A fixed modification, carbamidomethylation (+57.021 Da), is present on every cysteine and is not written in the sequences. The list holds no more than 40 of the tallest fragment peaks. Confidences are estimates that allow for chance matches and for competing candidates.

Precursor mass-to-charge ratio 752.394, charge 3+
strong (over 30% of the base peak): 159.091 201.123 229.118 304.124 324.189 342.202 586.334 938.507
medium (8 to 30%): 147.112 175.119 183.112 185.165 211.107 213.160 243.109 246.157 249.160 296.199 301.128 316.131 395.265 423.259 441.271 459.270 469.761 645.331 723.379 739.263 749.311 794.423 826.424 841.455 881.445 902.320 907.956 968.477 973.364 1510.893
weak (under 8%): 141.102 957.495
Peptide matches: {"EVIVYLDDNQKPPVGEGLNR": 0.90}
PTMs: none | Calculated monoisotopic mass: 2254.1594 Da | Share of listed intensity explained: 60% | Protein's organism: Bos taurus | Precursor neutral mass: 2254.160 Da | Stretches of unproven order: E1-V2, L6-K11, P13-V14, G15-E16, G17-N19
Peak annotations: 938.507 y9; 201.123 a2; 229.118 b2; 342.202 b3; 324.189 b3-H2O; 907.956 y16++; 826.424 y15++; 459.270 y4; 423.259 b4-H2O; 645.331 y6; 175.119 y1; 185.165 internal VI-CO; 243.109 internal NQ; 213.160 internal VI; 211.107 b2-H2O; 841.455 y8; 441.271 b4; 469.761 y9++; 957.495 y17++

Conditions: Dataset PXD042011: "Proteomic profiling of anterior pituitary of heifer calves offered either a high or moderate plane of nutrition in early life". Taxon: Bos taurus. The protease used was trypsin. Measured on Q Exactive HF (HCD).